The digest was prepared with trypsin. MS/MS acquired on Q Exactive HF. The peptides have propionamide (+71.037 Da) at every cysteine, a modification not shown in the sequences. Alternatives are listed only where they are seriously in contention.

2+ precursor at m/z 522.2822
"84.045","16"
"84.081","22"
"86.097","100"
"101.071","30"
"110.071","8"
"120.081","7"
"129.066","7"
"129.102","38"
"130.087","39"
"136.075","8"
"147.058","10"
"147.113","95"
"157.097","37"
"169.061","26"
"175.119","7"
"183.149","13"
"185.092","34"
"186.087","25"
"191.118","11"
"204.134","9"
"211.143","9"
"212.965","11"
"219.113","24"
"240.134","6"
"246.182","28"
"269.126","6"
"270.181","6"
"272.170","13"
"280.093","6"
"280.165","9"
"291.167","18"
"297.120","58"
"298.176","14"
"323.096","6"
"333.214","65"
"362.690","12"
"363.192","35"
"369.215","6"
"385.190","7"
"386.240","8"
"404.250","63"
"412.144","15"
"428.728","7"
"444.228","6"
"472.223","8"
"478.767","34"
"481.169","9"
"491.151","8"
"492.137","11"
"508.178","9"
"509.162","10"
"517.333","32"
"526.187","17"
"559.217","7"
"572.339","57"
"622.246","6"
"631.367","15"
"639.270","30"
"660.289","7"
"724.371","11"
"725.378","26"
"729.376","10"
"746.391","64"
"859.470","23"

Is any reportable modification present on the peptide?
No, none.

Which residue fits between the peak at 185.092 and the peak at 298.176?
The gap equals 113.084 and corresponds to leucine or isoleucine (L/I), which has a residue mass of 113.084.

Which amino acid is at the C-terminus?
Lysine (K)

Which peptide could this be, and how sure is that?
1. SPICPALSGK, confident, 99%

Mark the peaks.
86.097  imm. L/I
147.113  y1
746.391  y7
404.250  y4
572.339  y6
130.087  y1-NH3
129.102  y1-H2O
157.097  a2
185.092  b2
478.767  y9(2+)
859.470  y8
84.081  imm. K-NH3
291.167  y3
298.176  b3
183.149  int. PI-CO
280.165  b3-H2O
204.134  y2
211.143  int. PI
472.223  b4
386.240  y4-H2O
385.190  int. PIC
444.228  a4
369.215  int. PALS
270.181  a3

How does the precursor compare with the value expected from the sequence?
Against the calculated m/z of 522.2813, the error is +1.7 ppm.